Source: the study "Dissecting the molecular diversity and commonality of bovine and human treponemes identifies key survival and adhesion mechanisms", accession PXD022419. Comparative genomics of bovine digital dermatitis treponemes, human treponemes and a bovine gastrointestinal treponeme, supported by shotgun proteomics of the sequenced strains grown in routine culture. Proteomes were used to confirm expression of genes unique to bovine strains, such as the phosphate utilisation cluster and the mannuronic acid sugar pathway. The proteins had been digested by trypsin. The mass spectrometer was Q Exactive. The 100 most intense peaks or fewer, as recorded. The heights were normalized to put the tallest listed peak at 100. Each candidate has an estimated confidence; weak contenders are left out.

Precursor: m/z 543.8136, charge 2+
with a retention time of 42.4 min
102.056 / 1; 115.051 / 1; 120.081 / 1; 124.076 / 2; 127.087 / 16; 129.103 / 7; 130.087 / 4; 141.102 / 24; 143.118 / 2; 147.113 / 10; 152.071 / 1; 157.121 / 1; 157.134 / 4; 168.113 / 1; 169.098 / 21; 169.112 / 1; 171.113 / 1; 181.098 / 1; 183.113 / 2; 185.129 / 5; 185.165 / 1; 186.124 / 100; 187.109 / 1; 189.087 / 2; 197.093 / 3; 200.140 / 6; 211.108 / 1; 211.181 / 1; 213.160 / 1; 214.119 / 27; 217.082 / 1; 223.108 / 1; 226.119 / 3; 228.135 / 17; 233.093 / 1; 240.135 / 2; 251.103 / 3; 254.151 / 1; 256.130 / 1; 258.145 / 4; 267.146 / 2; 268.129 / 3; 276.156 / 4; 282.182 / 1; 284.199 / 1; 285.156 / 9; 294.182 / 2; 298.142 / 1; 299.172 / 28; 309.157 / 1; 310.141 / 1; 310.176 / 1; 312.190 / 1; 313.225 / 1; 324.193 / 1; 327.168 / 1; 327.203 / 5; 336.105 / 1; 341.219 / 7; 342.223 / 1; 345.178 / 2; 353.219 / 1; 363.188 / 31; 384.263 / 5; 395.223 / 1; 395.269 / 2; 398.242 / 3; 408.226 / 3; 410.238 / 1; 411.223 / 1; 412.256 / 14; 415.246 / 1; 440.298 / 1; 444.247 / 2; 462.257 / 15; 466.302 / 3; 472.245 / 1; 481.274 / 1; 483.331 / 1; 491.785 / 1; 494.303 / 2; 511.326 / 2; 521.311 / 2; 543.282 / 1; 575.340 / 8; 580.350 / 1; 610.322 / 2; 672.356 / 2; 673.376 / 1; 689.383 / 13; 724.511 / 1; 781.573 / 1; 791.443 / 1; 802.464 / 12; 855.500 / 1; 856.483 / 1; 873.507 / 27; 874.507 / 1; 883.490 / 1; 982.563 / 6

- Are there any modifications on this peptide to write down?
  No, none to report.

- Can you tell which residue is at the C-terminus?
  Lysine, i.e. K.

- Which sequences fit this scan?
  NVALNLVSEK (confidence 99%)

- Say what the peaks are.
  102.06  imm E
129.10  y(1)-H2O
130.09  y(1)-NH3
143.12  internal-VA-CO
147.11  y(1)
157.13  internal-AL-CO
169.10  internal-VS-H2O
171.11  internal-VA
185.13  internal-AL
185.17  internal-LV-CO
186.12  a(2)
187.11  internal-VS
189.09  internal-SE-CO
197.09  b(2)-NH3
200.14  internal-LN-CO
213.16  internal-LV
214.12  b(2)
217.08  internal-SE
228.14  internal-LN
258.15  y(2)-H2O
267.15  b(3)-H2O
268.13  b(3)-NH3
276.16  y(2)
284.20  internal-VAL
285.16  b(3)
299.17  internal-ALN
327.20  internal-NLV
341.22  internal-LNL
342.22  internal-LNL iso1
345.18  y(3)-H2O
363.19  y(3)
398.24  b(4)
412.26  internal-ALNL
444.25  y(4)-H2O
462.26  y(4)
575.34  y(5)
672.36  y(6)-NH3
689.38  y(6)
802.46  y(7)
855.50  y(8)-H2O
856.48  y(8)-NH3
873.51  y(8)
874.51  y(8) iso1

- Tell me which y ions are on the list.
  y1, y2, y3, y4, y5, y6, y7 and y8.

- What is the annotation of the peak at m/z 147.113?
  m/z 147.113 = y(1); the last residue (K), charge 1+.

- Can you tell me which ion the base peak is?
  For m/z 186.124, the assignment is a(2): the first 2 residues (NV), charge 1+, minus CO.